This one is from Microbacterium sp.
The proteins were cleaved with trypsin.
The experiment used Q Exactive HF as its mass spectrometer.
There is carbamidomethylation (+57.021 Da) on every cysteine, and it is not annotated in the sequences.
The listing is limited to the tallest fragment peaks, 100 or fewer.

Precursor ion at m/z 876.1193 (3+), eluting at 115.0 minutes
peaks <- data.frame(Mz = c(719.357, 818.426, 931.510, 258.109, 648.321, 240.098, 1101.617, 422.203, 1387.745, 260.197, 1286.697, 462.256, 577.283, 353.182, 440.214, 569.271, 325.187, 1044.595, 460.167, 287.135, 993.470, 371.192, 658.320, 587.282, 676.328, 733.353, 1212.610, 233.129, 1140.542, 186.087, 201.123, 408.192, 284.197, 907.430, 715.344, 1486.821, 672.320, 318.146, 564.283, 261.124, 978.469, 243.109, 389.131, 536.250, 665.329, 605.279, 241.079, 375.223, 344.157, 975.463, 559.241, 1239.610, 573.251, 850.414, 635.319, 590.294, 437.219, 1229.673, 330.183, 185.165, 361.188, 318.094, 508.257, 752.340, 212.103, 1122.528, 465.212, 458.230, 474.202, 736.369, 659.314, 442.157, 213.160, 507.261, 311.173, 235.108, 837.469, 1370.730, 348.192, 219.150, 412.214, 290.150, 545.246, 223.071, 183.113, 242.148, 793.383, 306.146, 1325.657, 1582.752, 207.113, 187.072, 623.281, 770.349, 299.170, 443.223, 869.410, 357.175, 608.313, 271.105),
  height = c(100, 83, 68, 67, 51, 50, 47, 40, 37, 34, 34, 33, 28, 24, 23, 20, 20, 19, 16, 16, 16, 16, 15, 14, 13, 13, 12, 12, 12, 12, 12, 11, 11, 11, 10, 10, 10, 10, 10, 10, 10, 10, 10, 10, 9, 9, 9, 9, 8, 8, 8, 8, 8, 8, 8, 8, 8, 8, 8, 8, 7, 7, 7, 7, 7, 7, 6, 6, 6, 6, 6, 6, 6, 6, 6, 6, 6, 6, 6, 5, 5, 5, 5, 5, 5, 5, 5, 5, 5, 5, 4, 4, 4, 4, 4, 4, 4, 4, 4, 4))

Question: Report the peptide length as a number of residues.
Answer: The peptide has 25 residues.

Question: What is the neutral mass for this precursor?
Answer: The neutral mass is 2625.336 Da, from (m/z − 1.00728) × 3.

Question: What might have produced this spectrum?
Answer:
- EQISFAGPYFVTGQGLLVAADSDIK [0.99]

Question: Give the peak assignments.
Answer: int IS-H2O (183.113); int LV-CO (185.165); int GQ (186.087); int AD (187.072); int IS (201.123); int SF-CO (207.113); int LV (213.160); int PY-CO (233.129); int SF (235.108); b2-H2O (240.098); b2-NH3 (241.079); int QI (242.148); int GQG (243.109); b2 (258.109); y2 (260.197); int PY (261.124); int GLL (284.197); int TGQ (287.135); int QGL (299.170); int SFA (306.146); int DSD (318.094); int GPY (318.146); int ISF-H2O (330.183); int TGQG (344.157); int ISF (348.192); b3-H2O (353.182); int VAAD (357.175); b3 (371.192); y3 (375.223); int ADSD (389.131); int PYF (408.192); b4-H2O (440.214); b4 (458.230); y4 (462.256); int GPYF (465.212); int PYFV (507.261); y5 (577.283); b5-H2O (587.282); int PYFVT (608.313); y6 (648.321); b6-H2O (658.320); int PYFVTG (665.329); b6 (676.328); b7-H2O (715.344); y7 (719.357); b7 (733.353); y8 (818.426); y9 (931.510); b9-H2O (975.463); b9 (993.470); y10 (1044.595); y11 (1101.617); b10-H2O (1122.528); b10 (1140.542); y12 (1229.673); b11 (1239.610); y13 (1286.697); y14-NH3 (1370.730); y14 (1387.745); y15 (1486.821); b15 (1582.752)